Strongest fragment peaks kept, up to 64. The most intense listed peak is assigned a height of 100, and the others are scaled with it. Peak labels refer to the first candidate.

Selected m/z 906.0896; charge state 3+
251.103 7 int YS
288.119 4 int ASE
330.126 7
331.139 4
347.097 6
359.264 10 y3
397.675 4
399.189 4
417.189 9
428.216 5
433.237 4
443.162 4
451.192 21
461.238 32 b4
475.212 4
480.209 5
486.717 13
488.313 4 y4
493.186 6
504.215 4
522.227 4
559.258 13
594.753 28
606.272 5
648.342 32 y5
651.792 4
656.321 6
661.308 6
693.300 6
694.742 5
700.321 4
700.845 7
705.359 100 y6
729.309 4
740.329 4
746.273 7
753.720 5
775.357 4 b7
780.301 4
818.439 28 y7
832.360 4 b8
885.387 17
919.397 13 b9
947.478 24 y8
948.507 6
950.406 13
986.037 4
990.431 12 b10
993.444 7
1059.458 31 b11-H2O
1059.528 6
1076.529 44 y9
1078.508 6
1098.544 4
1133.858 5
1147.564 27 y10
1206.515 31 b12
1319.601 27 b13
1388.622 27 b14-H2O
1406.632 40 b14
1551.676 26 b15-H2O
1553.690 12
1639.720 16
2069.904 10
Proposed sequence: IPYSPGC(cam)GSASEISYAEELGC(cam)EIVK - 99%
Modifications: carbamidomethylation on C7 and carbamidomethylation on C21
Chemical formula: C117H182N28O42S2
Explained intensity: 63%
Bonds covered: 16 of 24
From protein: 4-hydroxy-2-oxoglutarate aldolase/2-dehydro-3-deoxyphosphogluconate aldolase (CCNA_01562, A0A0H3C6Y5)
Position in protein: 113-137
Taxon: Caulobacter vibrioides
Neutral mass: 2715.247 Da

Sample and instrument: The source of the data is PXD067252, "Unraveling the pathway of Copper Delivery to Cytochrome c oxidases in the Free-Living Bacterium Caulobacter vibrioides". Species: Caulobacter vibrioides NA1000. The sample: strain: NA1000; material: whole cells. The digestion used trypsin. Mass spectrometer used: timsTOF Pro.